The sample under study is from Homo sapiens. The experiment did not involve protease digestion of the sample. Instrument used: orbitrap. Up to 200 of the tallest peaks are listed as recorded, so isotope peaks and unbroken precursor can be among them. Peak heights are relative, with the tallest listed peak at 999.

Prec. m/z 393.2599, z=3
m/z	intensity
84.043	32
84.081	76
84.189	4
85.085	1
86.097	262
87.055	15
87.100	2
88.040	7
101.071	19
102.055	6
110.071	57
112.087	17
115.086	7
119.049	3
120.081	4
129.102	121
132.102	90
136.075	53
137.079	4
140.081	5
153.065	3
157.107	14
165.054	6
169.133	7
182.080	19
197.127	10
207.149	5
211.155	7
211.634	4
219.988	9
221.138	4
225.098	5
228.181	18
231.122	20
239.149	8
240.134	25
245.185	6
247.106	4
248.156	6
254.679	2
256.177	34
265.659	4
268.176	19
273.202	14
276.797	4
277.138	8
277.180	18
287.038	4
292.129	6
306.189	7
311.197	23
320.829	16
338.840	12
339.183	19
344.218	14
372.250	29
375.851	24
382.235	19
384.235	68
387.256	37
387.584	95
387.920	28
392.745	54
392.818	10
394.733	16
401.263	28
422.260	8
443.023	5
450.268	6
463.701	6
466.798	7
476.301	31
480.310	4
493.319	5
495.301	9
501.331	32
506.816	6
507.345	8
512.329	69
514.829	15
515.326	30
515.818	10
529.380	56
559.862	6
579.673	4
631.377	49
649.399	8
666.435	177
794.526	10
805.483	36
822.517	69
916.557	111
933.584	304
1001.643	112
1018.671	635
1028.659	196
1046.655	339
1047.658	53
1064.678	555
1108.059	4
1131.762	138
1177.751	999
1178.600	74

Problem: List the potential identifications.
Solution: RVQKHRKIL - near certain, 99%

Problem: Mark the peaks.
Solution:
y1	132.102
y2	245.185
y4	529.380
y5	666.435
y6	794.526
b2	256.177
b3	384.235
b4	512.329
b6	805.483
b7	933.584
b8	1046.655
b2-NH3	239.149
b2-NH3++	120.081
b4-NH3	495.301
b4-NH3++	248.156
b5-H2O	631.377
b7-NH3	916.557
b8-H2O	1028.659
b8-H2O++	514.829
b8-NH3++	515.326
a2	228.181
a8	1018.671
precursor-H2O+++	387.256
precursor-NH3+++	387.584
internal KHR	422.260
immonium Q-NH3	84.043
immonium K-NH3	84.081
immonium L/I	86.097
immonium Q	101.071
immonium H	110.071
immonium R-NH3	112.087
immonium K-NH3 isotope	85.085
immonium L/I isotope	87.100
precursor-NH3+++ isotope	387.920
b8 isotope	1047.658